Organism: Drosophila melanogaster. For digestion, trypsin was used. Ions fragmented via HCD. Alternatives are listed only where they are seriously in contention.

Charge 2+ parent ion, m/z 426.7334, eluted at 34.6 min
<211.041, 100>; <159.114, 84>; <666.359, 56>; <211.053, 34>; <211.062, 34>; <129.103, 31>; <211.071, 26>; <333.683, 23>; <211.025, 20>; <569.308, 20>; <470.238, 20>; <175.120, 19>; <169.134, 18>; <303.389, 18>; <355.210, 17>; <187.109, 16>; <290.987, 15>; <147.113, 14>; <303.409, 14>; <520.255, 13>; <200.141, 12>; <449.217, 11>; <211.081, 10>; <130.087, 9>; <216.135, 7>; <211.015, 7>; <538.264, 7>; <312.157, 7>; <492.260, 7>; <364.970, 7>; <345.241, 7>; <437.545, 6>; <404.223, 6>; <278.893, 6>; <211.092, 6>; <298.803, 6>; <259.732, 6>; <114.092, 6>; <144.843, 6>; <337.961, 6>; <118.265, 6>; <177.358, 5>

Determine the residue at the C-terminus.
That is lysine (K).

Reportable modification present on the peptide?
No, none.

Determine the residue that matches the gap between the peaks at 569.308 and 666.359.
Observed 97.051, residue mass 97.053, matched to proline (P).

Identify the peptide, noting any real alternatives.
SVPVDHAK (firm)

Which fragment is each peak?
ion	m/z
a2	159.11
y6	666.36
y1-H2O	129.10
y6++	333.68
y5	569.31
y4	470.24
y3	355.21
b2	187.11
y1	147.11
PVDHA internal	520.26
y2-H2O	200.14
PVDH internal	449.22
y1-NH3	130.09
PVD internal	312.16